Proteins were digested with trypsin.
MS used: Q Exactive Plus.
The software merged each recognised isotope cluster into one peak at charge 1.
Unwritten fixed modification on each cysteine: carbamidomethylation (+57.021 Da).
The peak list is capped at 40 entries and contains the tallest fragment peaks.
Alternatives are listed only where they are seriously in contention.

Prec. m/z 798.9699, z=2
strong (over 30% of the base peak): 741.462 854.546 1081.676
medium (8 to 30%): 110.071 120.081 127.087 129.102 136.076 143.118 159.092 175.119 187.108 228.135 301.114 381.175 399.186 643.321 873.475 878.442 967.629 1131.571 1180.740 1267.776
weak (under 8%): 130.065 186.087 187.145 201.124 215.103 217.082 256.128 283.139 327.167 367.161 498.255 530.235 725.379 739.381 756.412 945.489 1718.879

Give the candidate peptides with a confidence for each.
ESLSVNLLPILGSVR
Certainty: 99%

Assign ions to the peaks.
y1 = 175.119; int. SV = 187.108; int. SL = 201.124; b2 = 217.082; int. NL = 228.135; b4-H2O = 399.186; b5-H2O = 498.255; b7-H2O = 725.379; y7 = 741.462; y8 = 854.546; y9 = 967.629; y10 = 1081.676; y11 = 1180.740; y12 = 1267.776

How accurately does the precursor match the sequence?
The expected m/z is 798.9696, making the error +0.4 ppm.

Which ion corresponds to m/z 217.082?
Ion: b2. m/z: 217.082. Corresponds to the first 2 residues (ES), charge 1+.

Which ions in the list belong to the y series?
y1, y7, y8, y9, y10, y11 and y12.